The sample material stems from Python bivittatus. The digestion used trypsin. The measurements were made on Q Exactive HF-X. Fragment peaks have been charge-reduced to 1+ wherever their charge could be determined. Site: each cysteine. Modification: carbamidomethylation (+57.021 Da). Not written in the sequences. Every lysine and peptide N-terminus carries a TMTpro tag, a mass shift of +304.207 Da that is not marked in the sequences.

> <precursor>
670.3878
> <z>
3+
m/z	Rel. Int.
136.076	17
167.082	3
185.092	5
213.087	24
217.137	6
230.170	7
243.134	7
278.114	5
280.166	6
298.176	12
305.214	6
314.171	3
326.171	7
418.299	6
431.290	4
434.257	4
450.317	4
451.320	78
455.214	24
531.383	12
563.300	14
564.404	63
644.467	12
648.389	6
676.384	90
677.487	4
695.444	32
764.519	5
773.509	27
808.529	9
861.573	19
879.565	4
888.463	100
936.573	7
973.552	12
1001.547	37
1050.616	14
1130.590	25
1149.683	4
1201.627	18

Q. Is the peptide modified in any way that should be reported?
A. None.

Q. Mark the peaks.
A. y1 451.320, y2 564.404, y3 695.444, y4 808.529, y5 879.565, b1 434.257, b2 563.300, b3 676.384, b5 888.463, b6 1001.547, b7 1130.590, b8 1201.627, a3 648.389, a6 973.552, internal PD-CO 185.092, internal PD 213.087, internal EL 243.134, internal IEA 314.171, internal LPD 326.171, internal ELPD 455.214, whole tag 305.214

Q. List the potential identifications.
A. EELPDIEALMIK
Reliability: almost certain

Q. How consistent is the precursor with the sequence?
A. The error is +0.2 ppm relative to the theoretical m/z of 670.3877.

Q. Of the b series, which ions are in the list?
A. b1, b2, b3, b5, b6, b7 and b8.

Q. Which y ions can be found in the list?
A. y1, y2, y3, y4 and y5.